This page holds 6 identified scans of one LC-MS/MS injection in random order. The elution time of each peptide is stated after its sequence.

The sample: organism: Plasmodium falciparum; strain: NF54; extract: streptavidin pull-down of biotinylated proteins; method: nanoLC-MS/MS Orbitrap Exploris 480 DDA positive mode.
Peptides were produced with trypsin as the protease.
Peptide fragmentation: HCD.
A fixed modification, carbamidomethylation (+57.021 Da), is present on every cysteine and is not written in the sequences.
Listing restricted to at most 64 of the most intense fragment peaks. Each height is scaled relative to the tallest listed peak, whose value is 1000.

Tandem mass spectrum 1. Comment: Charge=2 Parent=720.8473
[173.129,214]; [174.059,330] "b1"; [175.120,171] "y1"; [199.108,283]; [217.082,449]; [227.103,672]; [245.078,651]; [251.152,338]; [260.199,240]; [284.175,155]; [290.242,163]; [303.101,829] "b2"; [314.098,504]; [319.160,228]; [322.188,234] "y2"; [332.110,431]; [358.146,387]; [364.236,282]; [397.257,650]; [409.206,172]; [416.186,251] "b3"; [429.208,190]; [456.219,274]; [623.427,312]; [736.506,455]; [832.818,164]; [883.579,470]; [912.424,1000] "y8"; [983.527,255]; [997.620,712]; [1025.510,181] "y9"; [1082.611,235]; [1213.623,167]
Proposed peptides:
* (+42.01)-MEILPAGYSDFR (high, 99%)
Apparently also in the isolation window: DESLNFLLIHLK, 2+, precursor 721.41. Ions: b2 245.078, y2 260.199, b3 332.110, y3 397.257, y5 623.427, y6 736.506, y7 883.579, y8 997.620
Elution time: 40.5 minutes

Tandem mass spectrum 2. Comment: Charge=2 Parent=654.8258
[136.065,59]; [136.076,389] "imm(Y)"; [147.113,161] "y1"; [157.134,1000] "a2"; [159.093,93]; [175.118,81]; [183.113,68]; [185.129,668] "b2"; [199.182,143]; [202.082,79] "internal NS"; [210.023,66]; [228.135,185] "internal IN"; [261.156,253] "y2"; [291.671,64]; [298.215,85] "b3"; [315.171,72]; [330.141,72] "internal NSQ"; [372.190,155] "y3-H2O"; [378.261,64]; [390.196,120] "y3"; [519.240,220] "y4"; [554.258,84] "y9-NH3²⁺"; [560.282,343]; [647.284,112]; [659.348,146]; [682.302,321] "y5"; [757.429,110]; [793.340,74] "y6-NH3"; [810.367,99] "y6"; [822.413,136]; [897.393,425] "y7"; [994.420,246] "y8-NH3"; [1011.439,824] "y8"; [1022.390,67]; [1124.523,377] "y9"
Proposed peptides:
* ALINSQYEENK (high, 99%)
Elution time: 20.2 minutes

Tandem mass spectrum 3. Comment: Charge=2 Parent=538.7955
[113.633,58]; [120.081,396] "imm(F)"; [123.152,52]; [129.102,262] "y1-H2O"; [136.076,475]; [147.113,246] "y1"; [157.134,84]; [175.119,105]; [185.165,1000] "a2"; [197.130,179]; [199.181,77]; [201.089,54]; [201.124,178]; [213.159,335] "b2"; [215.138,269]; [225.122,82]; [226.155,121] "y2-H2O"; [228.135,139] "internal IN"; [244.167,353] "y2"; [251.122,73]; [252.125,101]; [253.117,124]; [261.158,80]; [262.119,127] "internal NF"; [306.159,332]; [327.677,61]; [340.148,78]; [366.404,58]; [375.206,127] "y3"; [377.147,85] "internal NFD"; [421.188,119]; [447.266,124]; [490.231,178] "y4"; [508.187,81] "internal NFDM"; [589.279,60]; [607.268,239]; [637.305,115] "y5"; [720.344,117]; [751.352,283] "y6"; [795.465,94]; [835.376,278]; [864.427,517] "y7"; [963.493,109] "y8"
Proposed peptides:
* LVINFDMPK (high, 99%)
Elution time: 34.4 minutes

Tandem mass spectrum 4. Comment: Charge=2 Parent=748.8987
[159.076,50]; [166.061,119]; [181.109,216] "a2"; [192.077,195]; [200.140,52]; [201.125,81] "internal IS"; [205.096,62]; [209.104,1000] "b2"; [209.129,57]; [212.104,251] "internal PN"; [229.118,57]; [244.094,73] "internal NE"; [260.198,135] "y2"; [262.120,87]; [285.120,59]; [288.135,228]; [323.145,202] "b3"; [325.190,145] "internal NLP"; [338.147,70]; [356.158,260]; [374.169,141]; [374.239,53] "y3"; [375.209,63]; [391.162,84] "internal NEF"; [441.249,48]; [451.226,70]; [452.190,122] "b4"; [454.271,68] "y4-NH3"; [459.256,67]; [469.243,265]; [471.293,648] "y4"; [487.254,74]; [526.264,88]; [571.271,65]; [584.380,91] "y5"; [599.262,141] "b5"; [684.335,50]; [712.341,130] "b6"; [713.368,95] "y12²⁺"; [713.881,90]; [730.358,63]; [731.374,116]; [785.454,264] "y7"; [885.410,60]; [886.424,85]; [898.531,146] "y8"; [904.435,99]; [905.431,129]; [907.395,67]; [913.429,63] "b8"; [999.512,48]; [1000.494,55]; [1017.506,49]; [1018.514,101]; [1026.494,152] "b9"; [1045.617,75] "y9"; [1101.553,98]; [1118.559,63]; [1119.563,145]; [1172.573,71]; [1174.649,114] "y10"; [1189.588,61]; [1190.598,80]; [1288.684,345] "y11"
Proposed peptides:
* AHNEFISNLPNIK (high, 99%)
Elution time: 29.0 minutes

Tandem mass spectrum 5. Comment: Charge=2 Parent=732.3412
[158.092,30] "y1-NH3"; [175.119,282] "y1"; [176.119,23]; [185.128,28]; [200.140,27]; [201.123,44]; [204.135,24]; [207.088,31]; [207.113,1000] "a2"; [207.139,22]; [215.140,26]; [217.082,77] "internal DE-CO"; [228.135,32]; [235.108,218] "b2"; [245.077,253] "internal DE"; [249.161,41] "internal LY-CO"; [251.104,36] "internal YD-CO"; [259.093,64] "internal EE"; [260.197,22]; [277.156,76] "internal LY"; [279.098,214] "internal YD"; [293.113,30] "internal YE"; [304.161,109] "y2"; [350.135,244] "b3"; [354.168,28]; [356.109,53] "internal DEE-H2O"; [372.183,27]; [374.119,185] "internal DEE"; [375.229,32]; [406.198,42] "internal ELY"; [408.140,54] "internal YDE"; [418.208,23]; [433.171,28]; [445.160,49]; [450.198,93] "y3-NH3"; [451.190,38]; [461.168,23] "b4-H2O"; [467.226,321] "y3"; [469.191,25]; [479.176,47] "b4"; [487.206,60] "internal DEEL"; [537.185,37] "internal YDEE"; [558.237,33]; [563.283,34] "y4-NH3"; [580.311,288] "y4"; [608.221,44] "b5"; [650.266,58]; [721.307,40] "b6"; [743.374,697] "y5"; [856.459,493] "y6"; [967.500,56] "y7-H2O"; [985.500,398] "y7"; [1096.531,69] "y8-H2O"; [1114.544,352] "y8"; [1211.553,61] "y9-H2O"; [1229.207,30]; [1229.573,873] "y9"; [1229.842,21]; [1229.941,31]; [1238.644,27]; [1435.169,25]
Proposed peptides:
* AYDEELYIYER (high, 99%)
Elution time: 28.4 minutes

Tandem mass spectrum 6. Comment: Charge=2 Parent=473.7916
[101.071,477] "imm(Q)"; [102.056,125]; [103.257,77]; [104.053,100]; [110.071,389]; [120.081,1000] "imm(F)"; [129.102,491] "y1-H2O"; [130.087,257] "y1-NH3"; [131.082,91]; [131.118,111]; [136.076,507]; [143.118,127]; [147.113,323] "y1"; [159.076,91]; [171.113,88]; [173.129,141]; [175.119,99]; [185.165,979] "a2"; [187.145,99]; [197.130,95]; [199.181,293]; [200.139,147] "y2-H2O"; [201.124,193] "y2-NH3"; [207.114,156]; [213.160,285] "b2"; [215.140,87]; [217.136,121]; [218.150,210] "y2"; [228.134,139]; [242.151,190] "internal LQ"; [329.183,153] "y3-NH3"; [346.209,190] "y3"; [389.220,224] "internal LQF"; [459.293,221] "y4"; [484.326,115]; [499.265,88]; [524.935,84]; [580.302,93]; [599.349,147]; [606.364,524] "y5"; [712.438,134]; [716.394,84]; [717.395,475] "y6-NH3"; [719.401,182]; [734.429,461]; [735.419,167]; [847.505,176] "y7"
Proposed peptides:
* VLQFLQAK (high, 99%)
Elution time: 29.4 minutes